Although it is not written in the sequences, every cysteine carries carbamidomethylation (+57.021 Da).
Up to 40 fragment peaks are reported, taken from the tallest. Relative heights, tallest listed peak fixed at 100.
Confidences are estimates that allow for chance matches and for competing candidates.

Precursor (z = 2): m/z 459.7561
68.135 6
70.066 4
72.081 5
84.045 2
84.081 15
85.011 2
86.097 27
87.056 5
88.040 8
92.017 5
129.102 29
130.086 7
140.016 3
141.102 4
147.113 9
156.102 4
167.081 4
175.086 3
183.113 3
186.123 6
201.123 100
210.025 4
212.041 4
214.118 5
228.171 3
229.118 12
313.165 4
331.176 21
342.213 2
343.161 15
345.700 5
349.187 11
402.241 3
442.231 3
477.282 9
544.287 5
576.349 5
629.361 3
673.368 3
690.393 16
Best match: DINVKW[+15.9949]K
Reliability: 0.90
Modifications: oxidation on W6 | Theoretical neutral mass: 917.4971 Da | Precursor error: +0.6 ppm | Residues the ladder does not order: none
Fragment matches:
a2 201.123
y1-H2O 129.102
L/I immonium 86.097
y2-H2O 331.176
y5 690.393
K-NH3 immonium 84.081
b3 343.161
b2 229.118
y2 349.187
y3 477.282
y1 147.113
a1 88.040
y1-NH3 130.086
internal NV-CO 186.123
N immonium 87.056
V immonium 72.081
internal NV 214.118
internal NVKW[+15.9949] 544.287
y5^2 345.700
y4 576.349
y5-NH3 673.368
internal VK 228.171
y6^2 402.241
b4 442.231
internal NVK 342.213

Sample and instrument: Species of origin: Arabidopsis thaliana. Digestion protease: trypsin.